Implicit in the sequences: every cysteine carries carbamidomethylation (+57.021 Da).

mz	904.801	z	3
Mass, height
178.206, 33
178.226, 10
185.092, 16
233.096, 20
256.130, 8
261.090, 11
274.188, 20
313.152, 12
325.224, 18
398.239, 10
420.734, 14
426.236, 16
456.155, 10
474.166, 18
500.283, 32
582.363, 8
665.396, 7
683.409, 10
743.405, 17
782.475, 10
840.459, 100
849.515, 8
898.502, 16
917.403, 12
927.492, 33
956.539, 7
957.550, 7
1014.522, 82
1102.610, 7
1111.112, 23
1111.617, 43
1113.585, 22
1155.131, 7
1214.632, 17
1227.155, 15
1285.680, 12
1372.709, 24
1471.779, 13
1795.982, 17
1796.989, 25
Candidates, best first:
* EMSGSPASGIPVKVSATVSSPGSVPEVR, high
Elemental formula: C115H194N32O41S
Theoretical neutral mass: 2711.3800 Da
Explained intensity: 83%
Measured neutral mass: 2711.381 Da
Order taken from the database: E1-M2, S3-S5, P6-I10, P11-K13, G22-V24, P25-E26, V27-R28
Identified fragments: 185.092 internal SP; 233.096 a2; 256.130 internal SPA; 261.090 b2; 274.188 y2; 313.152 internal GSPA; 325.224 internal PVK; 420.734 y8^2; 426.236 internal PASGI; 474.166 b5-H2O; 500.283 y4; 582.363 internal PVKVSA; 743.405 y7; 840.459 y8; 898.502 y18^2; 917.403 b10; 927.492 y9; 1014.522 y10; 1102.610 y23-NH3^2; 1111.112 y23^2; 1111.617 y23^2 iso1; 1113.585 y11; 1214.632 y12; 1285.680 y13; 1372.709 y14; 1471.779 y15; 1795.982 y18; 1796.989 y18 iso1

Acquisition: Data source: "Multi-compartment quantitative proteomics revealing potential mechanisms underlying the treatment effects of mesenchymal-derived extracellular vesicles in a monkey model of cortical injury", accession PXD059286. organism=Macaca mulatta. Protease used: trypsin. The measurements used Orbitrap Fusion Lumos as the mass spectrometer and HCD for fragmentation.